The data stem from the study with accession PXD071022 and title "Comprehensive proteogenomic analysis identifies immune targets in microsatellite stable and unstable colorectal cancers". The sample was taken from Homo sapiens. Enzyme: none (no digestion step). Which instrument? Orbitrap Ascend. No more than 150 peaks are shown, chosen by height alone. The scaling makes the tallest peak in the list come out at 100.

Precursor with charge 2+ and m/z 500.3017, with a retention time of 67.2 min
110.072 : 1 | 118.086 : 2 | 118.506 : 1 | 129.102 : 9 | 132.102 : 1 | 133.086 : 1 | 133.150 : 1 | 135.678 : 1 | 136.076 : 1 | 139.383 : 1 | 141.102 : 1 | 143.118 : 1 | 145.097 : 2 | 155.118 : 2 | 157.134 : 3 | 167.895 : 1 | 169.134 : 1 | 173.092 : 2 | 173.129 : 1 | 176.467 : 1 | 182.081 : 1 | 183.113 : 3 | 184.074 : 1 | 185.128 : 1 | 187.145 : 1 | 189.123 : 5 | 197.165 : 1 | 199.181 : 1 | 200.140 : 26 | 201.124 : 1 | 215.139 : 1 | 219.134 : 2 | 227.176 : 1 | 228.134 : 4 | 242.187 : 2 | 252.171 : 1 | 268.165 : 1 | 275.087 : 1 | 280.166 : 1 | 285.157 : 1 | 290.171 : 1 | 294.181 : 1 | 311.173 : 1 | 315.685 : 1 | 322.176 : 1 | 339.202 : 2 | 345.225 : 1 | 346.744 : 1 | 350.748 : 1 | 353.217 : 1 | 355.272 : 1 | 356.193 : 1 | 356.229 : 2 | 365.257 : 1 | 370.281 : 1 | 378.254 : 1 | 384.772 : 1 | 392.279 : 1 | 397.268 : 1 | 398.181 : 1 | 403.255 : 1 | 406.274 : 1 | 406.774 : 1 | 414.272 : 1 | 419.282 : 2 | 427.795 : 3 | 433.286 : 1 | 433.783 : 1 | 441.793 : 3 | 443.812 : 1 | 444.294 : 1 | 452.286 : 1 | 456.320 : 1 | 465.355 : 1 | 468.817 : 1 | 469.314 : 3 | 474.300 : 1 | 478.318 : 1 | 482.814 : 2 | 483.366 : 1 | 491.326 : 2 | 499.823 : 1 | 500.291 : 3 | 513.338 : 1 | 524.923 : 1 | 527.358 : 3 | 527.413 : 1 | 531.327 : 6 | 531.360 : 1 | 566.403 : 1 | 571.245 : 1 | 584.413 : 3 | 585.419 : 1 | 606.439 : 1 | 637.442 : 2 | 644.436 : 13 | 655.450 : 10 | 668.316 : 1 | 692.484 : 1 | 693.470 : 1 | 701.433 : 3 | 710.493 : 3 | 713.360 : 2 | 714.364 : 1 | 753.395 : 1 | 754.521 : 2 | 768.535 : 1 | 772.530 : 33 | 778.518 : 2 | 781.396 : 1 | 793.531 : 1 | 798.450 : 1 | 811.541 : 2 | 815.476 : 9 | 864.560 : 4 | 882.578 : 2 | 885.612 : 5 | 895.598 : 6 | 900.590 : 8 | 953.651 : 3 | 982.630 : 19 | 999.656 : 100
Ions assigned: [(118.086, "y1"), (157.134, "a2"), (185.128, "b2"), (345.225, "y3"), (356.193, "b4"), (444.294, "y4"), (531.327, "y5"), (701.433, "y7"), (798.450, "y8-NH3"), (815.476, "y8")]
Interpretation: ALNGLSVARV [strong]
Mods: none; Elemental formula: C43H78N14O13; Explained intensity: 7%; Cleavages seen: 7 of 9; Protein: Tyrosine-protein phosphatase non-receptor type 14 (PTPN14, Q15678); Organism: Homo sapiens
Looks chimeric with: NLKLKLTAV/2 at m/z 500.33, with y2 189.123, b2 228.134, y3 290.171, b3 356.229, y4 403.255, b4 469.314, y6 644.436, b6 710.493, y7 772.530, b7 811.541, b8 882.578, y8 885.612